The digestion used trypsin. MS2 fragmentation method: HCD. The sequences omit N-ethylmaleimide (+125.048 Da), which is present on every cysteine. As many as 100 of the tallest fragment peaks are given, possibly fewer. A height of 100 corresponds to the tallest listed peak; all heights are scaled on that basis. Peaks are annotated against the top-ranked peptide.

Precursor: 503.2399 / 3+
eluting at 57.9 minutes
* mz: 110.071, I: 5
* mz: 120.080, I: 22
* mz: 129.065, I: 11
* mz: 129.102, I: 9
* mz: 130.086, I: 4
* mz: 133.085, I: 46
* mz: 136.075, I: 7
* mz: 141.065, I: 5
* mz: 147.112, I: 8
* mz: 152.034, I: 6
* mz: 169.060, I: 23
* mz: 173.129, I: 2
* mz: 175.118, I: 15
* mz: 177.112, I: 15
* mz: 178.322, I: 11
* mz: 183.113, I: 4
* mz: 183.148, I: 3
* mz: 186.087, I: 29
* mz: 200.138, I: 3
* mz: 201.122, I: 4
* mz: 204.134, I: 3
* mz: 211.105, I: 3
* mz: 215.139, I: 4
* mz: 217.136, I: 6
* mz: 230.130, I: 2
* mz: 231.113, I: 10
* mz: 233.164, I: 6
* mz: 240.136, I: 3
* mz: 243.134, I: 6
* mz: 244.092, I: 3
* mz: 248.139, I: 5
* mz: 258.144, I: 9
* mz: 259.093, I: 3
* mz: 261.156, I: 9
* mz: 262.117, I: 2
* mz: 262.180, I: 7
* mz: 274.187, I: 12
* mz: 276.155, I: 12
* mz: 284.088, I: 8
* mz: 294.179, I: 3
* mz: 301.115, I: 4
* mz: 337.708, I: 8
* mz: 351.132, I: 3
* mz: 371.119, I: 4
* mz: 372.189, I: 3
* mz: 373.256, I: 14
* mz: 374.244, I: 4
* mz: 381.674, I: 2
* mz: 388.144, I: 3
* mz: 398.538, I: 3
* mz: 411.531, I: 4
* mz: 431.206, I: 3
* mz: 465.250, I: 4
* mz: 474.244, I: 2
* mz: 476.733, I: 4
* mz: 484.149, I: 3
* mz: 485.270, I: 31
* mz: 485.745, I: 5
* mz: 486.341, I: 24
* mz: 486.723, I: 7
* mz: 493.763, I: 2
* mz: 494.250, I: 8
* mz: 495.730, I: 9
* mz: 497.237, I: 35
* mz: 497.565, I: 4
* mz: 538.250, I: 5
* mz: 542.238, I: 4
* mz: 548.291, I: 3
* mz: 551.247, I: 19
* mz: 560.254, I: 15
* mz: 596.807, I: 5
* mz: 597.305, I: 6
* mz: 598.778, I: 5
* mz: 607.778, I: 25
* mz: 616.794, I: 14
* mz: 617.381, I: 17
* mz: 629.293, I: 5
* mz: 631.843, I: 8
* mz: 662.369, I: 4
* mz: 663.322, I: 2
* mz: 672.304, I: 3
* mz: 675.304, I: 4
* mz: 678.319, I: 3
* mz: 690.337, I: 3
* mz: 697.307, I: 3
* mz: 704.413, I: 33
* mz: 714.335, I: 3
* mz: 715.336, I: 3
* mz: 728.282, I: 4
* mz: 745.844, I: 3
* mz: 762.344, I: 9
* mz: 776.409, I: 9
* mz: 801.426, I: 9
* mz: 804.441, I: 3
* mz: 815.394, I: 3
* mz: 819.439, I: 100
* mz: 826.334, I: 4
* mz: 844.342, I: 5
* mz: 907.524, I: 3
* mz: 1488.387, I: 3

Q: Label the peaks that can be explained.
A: 147.112 (y1 +K) | 276.155 (y2 +E) | 538.250 (y4 +FD) | 675.304 (y5 +H) | 762.344 (y6 +S) | 381.674 (y6++) | 431.206 (y7++ +V) | 495.730 (y8++ +E) | 560.254 (y9++ +E) | 411.531 (y10+++ +L) | 690.337 (y11++ +F) | 616.794 (b10++) | 129.102 (y1-H2O) | 130.086 (y1-NH3) | 258.144 (y2-H2O) | 486.723 (y8-H2O++) | 551.247 (y9-H2O++) | 372.189 (b3-NH3) | 629.293 (b5-H2O) | 815.394 (b7-H2O) | 476.733 (b8-H2O++) | 607.778 (b10-H2O++) | 672.304 (b11-H2O++) | 248.139 (a2) | 497.237 (precursor-H2O+++) | 497.565 (precursor-NH3+++) | 110.071 (imm. H) | 120.080 (imm. F)

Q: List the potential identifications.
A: QFLEEVSHFDEK - very high, 99%